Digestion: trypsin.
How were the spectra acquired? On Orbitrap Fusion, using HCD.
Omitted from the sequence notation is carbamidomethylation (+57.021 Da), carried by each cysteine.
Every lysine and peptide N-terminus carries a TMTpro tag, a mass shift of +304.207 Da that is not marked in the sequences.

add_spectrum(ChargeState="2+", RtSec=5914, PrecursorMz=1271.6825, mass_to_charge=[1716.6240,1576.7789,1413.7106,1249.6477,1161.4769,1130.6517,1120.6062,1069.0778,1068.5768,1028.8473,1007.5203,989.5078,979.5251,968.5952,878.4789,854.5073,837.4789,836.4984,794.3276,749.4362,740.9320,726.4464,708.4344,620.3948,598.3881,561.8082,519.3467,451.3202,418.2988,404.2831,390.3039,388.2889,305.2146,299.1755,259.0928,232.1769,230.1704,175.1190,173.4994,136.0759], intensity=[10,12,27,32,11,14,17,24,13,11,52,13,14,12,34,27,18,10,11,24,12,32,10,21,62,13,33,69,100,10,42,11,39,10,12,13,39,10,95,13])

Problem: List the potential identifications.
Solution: {"ITTEEEIEYYIQQFK": 0.99}

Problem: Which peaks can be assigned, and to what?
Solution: 451.3202 = y1, 598.3881 = y2, 726.4464 = y3, 854.5073 = y4, 1130.6517 = y6, 418.2988 = b1, 519.3467 = b2, 620.3948 = b3, 749.4362 = b4, 878.4789 = b5, 1007.5203 = b6, 1120.6062 = b7, 1249.6477 = b8, 708.4344 = y3-H2O, 836.4984 = y4-H2O, 837.4789 = y4-NH3, 989.5078 = b6-H2O, 390.3039 = a1, 979.5251 = a6, 259.0928 = int EE, 136.0759 = Imm-Y, 305.2146 = tag ion

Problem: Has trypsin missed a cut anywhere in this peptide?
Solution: There are none.

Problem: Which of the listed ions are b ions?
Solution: b1, b2, b3, b4, b5, b6, b7 and b8.

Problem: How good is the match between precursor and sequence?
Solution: The calculated value is m/z 1271.6823, and the resulting error is +0.2 ppm.

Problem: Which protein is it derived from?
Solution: Bifunctional epoxide hydrolase 2 (Ephx2, P80299), residues 440 to 454.